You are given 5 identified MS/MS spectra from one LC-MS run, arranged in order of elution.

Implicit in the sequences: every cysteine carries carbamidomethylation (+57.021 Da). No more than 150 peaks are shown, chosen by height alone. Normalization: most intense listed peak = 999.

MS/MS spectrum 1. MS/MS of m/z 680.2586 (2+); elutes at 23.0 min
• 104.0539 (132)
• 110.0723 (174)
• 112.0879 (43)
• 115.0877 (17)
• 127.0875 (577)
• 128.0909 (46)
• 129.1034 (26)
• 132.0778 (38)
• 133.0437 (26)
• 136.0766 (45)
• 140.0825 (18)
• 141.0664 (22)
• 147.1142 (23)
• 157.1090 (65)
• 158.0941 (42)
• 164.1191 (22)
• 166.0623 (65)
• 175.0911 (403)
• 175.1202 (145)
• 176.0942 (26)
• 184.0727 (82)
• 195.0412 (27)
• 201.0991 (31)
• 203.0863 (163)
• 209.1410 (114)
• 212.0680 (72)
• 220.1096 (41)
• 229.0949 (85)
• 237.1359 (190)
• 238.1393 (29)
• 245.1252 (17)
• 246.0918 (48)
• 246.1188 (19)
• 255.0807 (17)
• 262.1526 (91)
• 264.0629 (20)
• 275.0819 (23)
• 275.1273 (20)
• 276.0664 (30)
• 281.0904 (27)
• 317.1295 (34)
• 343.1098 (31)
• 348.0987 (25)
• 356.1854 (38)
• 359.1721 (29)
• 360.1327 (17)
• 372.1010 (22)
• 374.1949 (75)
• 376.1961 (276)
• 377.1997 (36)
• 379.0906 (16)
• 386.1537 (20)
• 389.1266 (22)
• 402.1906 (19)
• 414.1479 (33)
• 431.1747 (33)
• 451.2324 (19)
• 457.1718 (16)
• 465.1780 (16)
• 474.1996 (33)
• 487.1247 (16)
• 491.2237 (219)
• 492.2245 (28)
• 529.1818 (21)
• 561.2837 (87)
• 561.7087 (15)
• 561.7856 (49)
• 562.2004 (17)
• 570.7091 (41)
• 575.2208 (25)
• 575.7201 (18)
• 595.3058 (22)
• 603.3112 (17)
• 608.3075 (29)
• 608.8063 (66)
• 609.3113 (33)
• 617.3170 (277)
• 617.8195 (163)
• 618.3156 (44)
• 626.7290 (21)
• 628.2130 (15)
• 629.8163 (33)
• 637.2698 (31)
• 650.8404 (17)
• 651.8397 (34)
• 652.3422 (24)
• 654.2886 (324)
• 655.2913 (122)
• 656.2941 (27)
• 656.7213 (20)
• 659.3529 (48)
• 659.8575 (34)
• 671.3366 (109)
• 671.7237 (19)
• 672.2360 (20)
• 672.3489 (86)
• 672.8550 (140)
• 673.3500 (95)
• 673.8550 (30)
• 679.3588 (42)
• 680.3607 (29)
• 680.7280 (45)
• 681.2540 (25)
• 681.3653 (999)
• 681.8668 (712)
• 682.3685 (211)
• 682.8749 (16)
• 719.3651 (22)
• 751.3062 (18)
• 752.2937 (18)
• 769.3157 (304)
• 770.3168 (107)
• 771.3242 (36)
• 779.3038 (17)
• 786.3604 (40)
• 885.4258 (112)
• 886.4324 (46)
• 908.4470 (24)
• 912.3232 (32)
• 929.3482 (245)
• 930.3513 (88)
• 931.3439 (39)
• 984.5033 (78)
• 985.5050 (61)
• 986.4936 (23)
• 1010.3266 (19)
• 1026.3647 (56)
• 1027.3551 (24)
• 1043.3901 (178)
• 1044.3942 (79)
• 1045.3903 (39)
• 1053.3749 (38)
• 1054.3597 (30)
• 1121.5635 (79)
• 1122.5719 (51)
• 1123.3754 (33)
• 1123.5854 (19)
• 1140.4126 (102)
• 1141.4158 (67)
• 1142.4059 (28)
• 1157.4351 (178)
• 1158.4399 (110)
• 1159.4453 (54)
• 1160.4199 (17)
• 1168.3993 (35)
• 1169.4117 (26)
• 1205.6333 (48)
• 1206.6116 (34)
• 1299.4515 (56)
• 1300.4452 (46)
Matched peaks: y1 +R at 175.1202, y2 +S at 262.1526, y3 +N at 376.1961, y4 +D at 491.2237, y5 +Y at 654.2886, y6 +D at 769.3157, y7 +C at 929.3482, y7(2+) at 465.1780, y8 +N at 1043.3901, y9 +N at 1157.4351, b2 +AM at 203.0863, b3 +N at 317.1295, b4 +N at 431.1747, y1-18 at 157.1090, y1-17 at 158.0941, y2-17 at 245.1252, y3-17 at 359.1721, y4-17 at 474.1996, y6-18 at 751.3062, y6-17 at 752.2937, y7-17 at 912.3232, y8-17 at 1026.3647, y9-17 at 1140.4126, y9-17(2+) at 570.7091, b4-17 at 414.1479, a2 at 175.0911, int NN-28 at 201.0991, int NN at 229.0949, int MN at 246.0918, int NC at 275.0819, int CD at 276.0664, int NNC at 389.1266, immonium M at 104.0539, immonium R-17 at 112.0879, immonium C(cam) at 133.0437, immonium Y at 136.0766, a2 13C at 176.0942, y3 13C at 377.1997, y4 13C at 492.2245, y5 13C at 655.2913, y5 13C2 at 656.2941, y6 13C at 770.3168, y6 13C2 at 771.3242, y7 13C at 930.3513, y8 13C at 1044.3942, y8 13C2 at 1045.3903, y9-17 13C at 1141.4158, y9 13C at 1158.4399, y9 13C2 at 1159.4453
Match: AMNNCDYDNSR
Certainty: 99%
Probably mixed in: VHHVVDHMVER, 2+, precursor 679.35. Ions: b2 at 237.1359, b3 at 374.1949, y5 at 671.3366, y6 at 786.3604, y7 at 885.4258, y8 at 984.5033, y9 at 1121.5635

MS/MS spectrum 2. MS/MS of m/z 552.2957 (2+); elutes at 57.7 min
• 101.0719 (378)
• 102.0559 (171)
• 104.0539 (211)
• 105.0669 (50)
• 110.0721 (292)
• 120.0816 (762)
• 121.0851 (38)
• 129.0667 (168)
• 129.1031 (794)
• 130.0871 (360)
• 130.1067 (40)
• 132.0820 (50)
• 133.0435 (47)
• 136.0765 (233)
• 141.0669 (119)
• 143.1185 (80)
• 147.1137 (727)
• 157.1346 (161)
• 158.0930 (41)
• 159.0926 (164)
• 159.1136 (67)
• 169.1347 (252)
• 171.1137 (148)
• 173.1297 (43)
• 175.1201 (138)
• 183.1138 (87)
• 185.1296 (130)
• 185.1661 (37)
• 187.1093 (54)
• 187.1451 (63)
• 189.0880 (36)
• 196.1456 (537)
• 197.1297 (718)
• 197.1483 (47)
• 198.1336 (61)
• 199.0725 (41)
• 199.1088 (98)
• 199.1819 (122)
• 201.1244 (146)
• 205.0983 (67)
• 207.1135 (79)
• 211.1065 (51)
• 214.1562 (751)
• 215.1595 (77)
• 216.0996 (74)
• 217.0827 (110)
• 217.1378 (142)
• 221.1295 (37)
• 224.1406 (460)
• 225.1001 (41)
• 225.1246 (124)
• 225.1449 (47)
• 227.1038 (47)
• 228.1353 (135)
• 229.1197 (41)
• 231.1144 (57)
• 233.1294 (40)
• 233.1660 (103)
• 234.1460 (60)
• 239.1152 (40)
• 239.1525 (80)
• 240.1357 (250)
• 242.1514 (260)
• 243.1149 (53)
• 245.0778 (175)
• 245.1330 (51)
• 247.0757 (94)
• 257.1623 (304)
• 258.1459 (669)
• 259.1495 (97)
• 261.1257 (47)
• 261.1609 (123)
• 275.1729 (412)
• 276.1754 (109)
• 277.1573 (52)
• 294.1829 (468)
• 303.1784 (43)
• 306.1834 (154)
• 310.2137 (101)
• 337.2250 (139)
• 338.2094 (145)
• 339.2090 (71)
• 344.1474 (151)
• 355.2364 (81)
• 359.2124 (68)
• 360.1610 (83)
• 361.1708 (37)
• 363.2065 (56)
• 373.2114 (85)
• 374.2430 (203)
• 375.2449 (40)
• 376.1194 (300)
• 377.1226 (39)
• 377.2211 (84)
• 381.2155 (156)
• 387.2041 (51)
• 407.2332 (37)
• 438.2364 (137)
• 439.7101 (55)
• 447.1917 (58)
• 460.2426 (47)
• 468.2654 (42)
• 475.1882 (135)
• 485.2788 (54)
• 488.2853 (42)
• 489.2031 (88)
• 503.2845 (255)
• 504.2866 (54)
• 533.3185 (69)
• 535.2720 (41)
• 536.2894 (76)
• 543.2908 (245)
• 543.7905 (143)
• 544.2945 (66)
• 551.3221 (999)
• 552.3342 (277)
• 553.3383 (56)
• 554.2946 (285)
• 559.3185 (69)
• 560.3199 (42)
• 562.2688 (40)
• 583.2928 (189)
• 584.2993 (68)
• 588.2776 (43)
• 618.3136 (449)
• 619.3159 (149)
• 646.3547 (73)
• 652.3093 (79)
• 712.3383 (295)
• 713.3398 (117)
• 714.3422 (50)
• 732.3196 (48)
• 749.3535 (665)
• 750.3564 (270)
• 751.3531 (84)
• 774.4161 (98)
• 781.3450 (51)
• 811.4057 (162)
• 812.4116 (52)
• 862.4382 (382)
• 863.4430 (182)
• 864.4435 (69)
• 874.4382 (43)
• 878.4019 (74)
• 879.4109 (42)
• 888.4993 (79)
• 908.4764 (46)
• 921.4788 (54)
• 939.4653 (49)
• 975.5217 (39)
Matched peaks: y1 +K at 147.1137, y2 +Q at 275.1729, y3 +V at 374.2430, y4 +E at 503.2845, y5 +D at 618.3136, y6 +M at 749.3535, y7 +I at 862.4382, y8 +L at 975.5217, b2 +QL at 242.1514, b3 +I at 355.2364, y1-18 at 129.1031, y1-17 at 130.0871, y2-18 at 257.1623, y2-17 at 258.1459, y4-18 at 485.2788, b2-18 at 224.1406, b2-17 at 225.1246, b3-18 at 337.2250, b3-17 at 338.2094, b4-18 at 468.2654, b5-18 at 583.2928, b6-18 at 712.3383, b7-18 at 811.4057, b8-18 at 939.4653, a1 at 101.0719, a2 at 214.1562, p-18(2+) at 543.2908, int EV-28 at 201.1244, int DE-28 at 217.0827, int IM-28 at 217.1378, int VQ at 228.1353, int EV at 229.1197, int DE at 245.0778, int IM at 245.1330, int MD at 247.0757, int DEV at 344.1474, int IMD at 360.1610, int MDE at 376.1194, int MDEV at 475.1882, int IMDE at 489.2031, immonium E at 102.0559, immonium M at 104.0539, y1-18 13C at 130.1067, a2 13C at 215.1595, b2-18 13C at 225.1449, y2-17 13C at 259.1495, y2 13C at 276.1754, y3 13C at 375.2449, int MDE 13C at 377.1226, y4 13C at 504.2866, p-18(2+) 13C at 543.7905, p-18(2+) 13C2 at 544.2945, b5-18 13C at 584.2993, y5 13C at 619.3159, b6-18 13C at 713.3398, b6-18 13C2 at 714.3422, y6 13C at 750.3564, y6 13C2 at 751.3531, b7-18 13C at 812.4116, y7 13C at 863.4430, y7 13C2 at 864.4435
Match: QLIMDEVQK
Certainty: 99%

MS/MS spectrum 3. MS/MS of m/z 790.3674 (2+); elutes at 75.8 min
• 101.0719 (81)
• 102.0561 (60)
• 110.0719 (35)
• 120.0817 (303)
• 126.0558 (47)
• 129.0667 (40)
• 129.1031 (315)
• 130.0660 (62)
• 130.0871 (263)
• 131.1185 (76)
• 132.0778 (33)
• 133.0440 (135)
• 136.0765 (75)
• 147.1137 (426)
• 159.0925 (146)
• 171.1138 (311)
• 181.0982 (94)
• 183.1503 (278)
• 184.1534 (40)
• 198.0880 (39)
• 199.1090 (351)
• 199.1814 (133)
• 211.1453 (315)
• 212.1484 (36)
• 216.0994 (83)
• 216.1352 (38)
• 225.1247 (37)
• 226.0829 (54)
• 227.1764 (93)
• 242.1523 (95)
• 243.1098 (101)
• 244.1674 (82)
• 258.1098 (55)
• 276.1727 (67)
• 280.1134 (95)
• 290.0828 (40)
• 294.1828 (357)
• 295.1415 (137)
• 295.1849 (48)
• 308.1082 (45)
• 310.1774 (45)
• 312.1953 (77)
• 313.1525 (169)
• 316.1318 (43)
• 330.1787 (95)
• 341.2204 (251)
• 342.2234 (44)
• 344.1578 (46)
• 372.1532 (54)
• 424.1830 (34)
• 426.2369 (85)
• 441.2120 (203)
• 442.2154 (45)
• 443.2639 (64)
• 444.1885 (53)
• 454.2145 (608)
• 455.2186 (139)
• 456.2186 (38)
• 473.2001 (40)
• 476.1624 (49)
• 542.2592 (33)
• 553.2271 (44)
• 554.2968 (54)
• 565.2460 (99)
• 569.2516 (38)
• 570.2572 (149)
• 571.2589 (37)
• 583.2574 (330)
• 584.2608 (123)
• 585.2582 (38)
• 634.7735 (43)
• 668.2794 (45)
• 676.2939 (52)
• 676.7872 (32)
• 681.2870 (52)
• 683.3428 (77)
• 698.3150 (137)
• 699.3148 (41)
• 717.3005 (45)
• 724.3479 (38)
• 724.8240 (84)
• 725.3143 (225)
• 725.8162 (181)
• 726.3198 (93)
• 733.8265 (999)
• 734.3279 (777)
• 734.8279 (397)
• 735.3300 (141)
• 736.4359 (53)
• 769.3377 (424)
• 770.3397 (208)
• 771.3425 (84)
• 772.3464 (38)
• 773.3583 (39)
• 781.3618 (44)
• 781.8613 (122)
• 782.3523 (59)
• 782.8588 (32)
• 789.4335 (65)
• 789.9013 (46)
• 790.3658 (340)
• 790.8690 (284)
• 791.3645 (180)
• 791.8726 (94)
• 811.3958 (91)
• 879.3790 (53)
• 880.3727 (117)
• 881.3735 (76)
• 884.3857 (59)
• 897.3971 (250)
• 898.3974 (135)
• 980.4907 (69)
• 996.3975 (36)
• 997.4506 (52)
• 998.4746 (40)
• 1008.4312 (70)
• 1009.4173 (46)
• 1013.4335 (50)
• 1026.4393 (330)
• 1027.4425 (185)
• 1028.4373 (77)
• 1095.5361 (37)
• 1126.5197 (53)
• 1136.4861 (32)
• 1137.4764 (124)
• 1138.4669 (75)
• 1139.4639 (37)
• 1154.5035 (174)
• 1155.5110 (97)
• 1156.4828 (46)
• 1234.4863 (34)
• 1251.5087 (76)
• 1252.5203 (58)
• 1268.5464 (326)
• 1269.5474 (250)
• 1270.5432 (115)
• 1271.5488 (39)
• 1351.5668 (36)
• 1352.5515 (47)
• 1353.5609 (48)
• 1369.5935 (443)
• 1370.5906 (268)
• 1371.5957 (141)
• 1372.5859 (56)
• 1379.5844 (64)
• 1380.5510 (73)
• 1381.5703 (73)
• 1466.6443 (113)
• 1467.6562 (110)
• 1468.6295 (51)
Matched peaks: y1 +K at 147.1137, y2 +F at 294.1828, y3 +C at 454.2145, y4 +E at 583.2574, y5 +W at 769.3377, y6 +Q at 897.3971, y7 +E at 1026.4393, y8 +Q at 1154.5035, y9 +N at 1268.5464, y9(2+) at 634.7735, y10 +T at 1369.5935, y11 +P at 1466.6443, y11(2+) at 733.8265, b2 +IP at 211.1453, b3 +T at 312.1953, b4 +N at 426.2369, b5 +Q at 554.2968, b6 +E at 683.3428, b7 +Q at 811.3958, b9 +WE at 1126.5197, y1-18 at 129.1031, y1-17 at 130.0871, y2-18 at 276.1727, y4-18 at 565.2460, y6-18 at 879.3790, y6-17 at 880.3727, y7-18 at 1008.4312, y7-17 at 1009.4173, y8-18 at 1136.4861, y8-17 at 1137.4764, y9-17 at 1251.5087, y10-18(2+) at 676.2939, y10-17(2+) at 676.7872, y11-18(2+) at 724.8240, y11-17(2+) at 725.3143, a2 at 183.1503, p-18(2+) at 781.3618, p-17(2+) at 781.8613, p(2+) at 790.3658, int PT-28 at 171.1138, int PT-18 at 181.0982, int TN-18 at 198.0880, int PT at 199.1090, int TN at 216.0994, int NQ at 243.1098, int QE at 258.1098, int CF-28 at 280.1134, int EC at 290.0828, int PTN-18 at 295.1415, int CF at 308.1082, int PTN at 313.1525, int WE at 316.1318, int TNQ at 344.1578, int NQE at 372.1532, int PTNQ at 441.2120, int EQW at 444.1885, int TNQE at 473.2001, int WEC at 476.1624, int PTNQE at 570.2572, int PTNQEQ at 698.3150, immonium Q at 101.0719, immonium E at 102.0561, immonium F at 120.0817, immonium C(cam) at 133.0440, immonium W at 159.0925, a2 13C at 184.1534, b2 13C at 212.1484, y2 13C at 295.1849, int PTNQ 13C at 442.2154, y3 13C at 455.2186, y3 13C2 at 456.2186, int PTNQE 13C at 571.2589, y4 13C at 584.2608, int PTNQEQ 13C at 699.3148, y11-17(2+) 13C at 725.8162, y11-17(2+) 13C2 at 726.3198, y11(2+) 13C at 734.3279, y11(2+) 13C2 at 734.8279, y11(2+) 13C3 at 735.3300, y5 13C at 770.3397, y5 13C2 at 771.3425, y5 13C3 at 772.3464, p(2+) 13C at 790.8690, p(2+) 13C2 at 791.3645, p(2+) 13C3 at 791.8726, y6-17 13C at 881.3735, y6 13C at 898.3974, y7 13C at 1027.4425, y7 13C2 at 1028.4373, y8 13C at 1155.5110, y9-17 13C at 1252.5203, y9 13C at 1269.5474, y9 13C2 at 1270.5432, y9 13C3 at 1271.5488, y10 13C at 1370.5906, y10 13C2 at 1371.5957, y11 13C at 1467.6562
Match: IPTNQEQWECFK
Certainty: 99%

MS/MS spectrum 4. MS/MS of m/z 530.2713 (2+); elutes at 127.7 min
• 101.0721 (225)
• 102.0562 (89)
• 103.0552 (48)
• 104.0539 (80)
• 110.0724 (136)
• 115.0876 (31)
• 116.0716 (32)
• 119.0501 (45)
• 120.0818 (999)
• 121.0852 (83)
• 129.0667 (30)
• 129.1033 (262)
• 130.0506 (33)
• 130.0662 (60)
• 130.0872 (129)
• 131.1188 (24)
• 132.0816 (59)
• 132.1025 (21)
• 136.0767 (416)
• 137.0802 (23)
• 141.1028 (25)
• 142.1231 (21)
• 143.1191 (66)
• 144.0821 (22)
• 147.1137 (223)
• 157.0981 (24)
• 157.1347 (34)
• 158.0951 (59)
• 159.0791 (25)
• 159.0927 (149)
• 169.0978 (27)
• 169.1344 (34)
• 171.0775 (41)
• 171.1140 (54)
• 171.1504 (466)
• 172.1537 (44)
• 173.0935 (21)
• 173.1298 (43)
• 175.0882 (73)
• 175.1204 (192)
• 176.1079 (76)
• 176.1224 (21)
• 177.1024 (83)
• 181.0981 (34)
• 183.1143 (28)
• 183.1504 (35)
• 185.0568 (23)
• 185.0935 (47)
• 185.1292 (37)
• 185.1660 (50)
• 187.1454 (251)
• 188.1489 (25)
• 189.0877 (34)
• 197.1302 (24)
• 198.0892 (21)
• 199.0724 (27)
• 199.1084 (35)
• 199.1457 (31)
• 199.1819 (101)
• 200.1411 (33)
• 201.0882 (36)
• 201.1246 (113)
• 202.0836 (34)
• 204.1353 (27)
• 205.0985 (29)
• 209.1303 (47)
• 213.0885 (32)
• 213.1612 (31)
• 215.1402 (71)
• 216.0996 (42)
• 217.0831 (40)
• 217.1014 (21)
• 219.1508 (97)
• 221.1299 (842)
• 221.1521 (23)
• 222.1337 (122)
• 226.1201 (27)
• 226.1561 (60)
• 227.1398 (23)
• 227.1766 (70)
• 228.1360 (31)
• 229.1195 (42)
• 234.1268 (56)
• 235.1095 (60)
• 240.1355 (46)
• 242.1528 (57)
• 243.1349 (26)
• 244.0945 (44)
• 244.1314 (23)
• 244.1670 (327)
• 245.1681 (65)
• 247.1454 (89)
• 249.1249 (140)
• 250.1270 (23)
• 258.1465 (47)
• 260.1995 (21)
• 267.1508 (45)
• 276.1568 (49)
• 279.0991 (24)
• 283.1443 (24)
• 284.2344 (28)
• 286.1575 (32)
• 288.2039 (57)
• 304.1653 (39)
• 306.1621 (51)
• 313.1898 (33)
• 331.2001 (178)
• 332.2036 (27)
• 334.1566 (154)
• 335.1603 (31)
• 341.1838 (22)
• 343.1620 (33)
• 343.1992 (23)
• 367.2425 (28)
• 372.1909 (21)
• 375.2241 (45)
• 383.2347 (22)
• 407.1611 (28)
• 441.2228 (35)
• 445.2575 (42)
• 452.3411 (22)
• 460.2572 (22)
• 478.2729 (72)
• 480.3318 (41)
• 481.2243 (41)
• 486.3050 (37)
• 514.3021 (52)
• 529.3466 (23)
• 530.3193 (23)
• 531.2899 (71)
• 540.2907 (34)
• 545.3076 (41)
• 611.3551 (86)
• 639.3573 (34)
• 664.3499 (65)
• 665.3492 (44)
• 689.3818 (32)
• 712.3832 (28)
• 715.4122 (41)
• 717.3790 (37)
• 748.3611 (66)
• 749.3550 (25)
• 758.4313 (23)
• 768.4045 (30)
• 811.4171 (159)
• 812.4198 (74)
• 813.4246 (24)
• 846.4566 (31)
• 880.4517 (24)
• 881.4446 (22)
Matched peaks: y1 +K at 147.1137, y2 +P at 244.1670, y3 +S at 331.2001, y4 +F at 478.2729, y5 +W at 664.3499, y6 +F at 811.4171, b2 +TF at 249.1249, y1-18 at 129.1033, y1-17 at 130.0872, y2-18 at 226.1561, y2-17 at 227.1398, y3-18 at 313.1898, y4-18 at 460.2572, a2 at 221.1299, int FFW at 481.2243, immonium F at 120.0818, immonium W at 159.0927, immonium F 13C at 121.0852, a2 13C at 222.1337, y2 13C at 245.1681, b2 13C at 250.1270, y3 13C at 332.2036, y5 13C at 665.3492, y6 13C at 812.4198, y6 13C2 at 813.4246
Match: TFFWFSPK
Certainty: 99%

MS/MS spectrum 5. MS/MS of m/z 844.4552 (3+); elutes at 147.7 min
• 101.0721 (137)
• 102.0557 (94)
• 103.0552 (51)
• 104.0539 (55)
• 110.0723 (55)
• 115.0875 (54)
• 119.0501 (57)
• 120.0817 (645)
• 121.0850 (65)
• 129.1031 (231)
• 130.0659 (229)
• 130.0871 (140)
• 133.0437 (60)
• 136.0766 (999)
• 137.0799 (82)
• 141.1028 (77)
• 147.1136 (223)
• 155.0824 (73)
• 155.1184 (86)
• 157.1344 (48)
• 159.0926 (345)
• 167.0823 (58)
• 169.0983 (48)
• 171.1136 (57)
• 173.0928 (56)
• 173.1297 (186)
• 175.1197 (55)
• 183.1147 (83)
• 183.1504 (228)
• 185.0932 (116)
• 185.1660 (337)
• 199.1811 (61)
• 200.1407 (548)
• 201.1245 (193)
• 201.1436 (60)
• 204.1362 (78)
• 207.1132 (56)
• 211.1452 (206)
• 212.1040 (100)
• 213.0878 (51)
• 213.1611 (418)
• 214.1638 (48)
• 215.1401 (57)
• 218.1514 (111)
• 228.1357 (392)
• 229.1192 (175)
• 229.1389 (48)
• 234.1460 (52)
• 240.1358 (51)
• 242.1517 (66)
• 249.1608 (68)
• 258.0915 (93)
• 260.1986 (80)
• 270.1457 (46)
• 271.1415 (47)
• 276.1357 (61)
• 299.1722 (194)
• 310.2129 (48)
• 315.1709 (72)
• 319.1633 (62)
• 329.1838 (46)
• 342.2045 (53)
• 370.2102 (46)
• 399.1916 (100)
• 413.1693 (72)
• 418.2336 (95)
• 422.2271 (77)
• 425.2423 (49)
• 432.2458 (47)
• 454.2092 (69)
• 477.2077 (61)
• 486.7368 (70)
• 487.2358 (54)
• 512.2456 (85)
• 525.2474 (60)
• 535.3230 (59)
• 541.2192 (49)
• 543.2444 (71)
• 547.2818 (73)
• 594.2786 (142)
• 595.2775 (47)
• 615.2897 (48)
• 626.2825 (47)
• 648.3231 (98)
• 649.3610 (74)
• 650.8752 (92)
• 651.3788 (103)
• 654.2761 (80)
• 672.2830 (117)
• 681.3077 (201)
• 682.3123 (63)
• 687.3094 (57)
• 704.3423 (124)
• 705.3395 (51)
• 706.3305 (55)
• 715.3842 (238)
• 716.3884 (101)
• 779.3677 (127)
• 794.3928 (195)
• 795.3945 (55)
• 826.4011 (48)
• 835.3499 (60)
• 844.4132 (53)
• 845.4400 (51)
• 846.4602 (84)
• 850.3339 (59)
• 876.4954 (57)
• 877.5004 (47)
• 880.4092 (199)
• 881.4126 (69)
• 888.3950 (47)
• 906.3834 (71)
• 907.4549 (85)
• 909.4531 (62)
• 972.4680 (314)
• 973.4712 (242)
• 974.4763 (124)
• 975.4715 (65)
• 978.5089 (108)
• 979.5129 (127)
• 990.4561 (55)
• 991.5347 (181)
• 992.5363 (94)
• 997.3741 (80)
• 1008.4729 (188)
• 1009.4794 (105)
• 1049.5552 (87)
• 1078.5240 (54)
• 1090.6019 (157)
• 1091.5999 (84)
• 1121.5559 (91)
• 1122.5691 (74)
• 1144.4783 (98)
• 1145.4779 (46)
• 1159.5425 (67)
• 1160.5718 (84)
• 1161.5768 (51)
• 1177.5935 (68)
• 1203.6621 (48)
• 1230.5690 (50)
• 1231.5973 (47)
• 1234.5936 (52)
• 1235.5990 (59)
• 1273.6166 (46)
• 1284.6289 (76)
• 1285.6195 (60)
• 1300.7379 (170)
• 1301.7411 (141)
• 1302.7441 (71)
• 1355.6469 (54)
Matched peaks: y1 +K at 147.1136, y2 +L at 260.1986, y4 +FQ at 535.3230, y5 +N at 649.3610, y7 +NL at 876.4954, y8 +D at 991.5347, y9 +V at 1090.6019, y10 +L at 1203.6621, y11 +P at 1300.7379, y11(2+) at 650.8752, b2 +VI at 213.1611, b11 at 1160.5718, y1-18 at 129.1031, y1-17 at 130.0871, b10-18 at 979.5129, a2 at 185.1660, int PTA at 270.1457, int PLV at 310.2129, int PTAE at 399.1916, int PLVD at 425.2423, int PTAEGS at 543.2444, immonium Q at 101.0721, immonium E at 102.0557, immonium F at 120.0817, immonium Y at 136.0766, immonium F 13C at 121.0850, immonium Y 13C at 137.0799, b2 13C at 214.1638, y11(2+) 13C at 651.3788, y7 13C at 877.5004, y8 13C at 992.5363, y9 13C at 1091.5999, b11 13C at 1161.5768, y11 13C at 1301.7411, y11 13C2 at 1302.7441
Match: VIIPTAEGSEYAPLVDNLNFQLK
Certainty: 90%
Probably mixed in: NIAAGNYPSWTAYIQTMTEAEAK, 3+, precursor 844.07. Ions: y2 at 218.1514, b2 at 228.1357, b3 at 299.1722, b4 at 370.2102, y4 at 418.2336, y6 at 648.3231, b7 at 704.3423, y7 at 779.3677, y8 at 880.4092, y9 at 1008.4729, y10 at 1121.5559, y11 at 1284.6289

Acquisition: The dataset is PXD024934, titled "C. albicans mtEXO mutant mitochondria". Origin (species): Candida albicans. Sample conditions: material: isolated mitochondria; extract: FASP trypsin digest. Enzyme used for proteolysis: trypsin. Spectra were recorded on LTQ Orbitrap Elite using HCD fragmentation.